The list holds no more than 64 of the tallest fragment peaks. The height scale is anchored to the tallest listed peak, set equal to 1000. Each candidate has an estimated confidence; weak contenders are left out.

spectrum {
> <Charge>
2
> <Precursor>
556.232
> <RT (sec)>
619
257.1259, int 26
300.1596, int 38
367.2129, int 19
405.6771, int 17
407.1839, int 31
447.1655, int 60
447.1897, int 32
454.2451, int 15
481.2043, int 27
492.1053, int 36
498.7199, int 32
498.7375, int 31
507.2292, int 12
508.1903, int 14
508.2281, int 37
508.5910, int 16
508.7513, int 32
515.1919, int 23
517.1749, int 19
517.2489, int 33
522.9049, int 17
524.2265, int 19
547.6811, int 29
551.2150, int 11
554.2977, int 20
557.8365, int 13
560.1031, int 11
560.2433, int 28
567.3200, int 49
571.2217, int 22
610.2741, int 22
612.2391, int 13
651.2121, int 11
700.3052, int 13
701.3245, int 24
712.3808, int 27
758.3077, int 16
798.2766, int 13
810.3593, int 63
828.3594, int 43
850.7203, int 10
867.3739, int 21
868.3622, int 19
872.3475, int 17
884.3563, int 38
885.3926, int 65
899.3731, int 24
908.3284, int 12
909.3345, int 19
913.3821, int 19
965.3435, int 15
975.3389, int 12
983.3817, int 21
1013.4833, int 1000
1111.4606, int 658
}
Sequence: KGQAS[+79.9663]LY[+79.9663]GK
Est. probability: 0.99
Modifications: phosphorylation on S5 and phosphorylation on Y7 | Formula: C42H72N12O19P2 | Explained intensity: 15% | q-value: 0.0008 | From protein: SWI/SNF complex subunit SMARCC1 (SMARCC1, Q92922) | Organism: Homo sapiens | Observed mass: 1110.449 Da
Interpreted peaks: 447.17 y3 +Y[+79.9663]GK; 560.24 y4 +L; 798.28 y6 +AS[+79.9663]; 908.33 b7; 965.34 b8 +G; 700.31 y6-H3PO4; 828.36 y7-H3PO4; 885.39 y8-H3PO4; 367.21 b4-H2O; 454.25 b5-H3PO4; 567.32 b6-H3PO4; 810.36 b7-H3PO4; 405.68 b7-H3PO4++; 867.37 b8-H3PO4

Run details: Species: Homo sapiens. The sample: strain: HEK293T; material: cell lysate; extract: TiO2 phosphopeptide enrichment. Digestion enzyme: trypsin.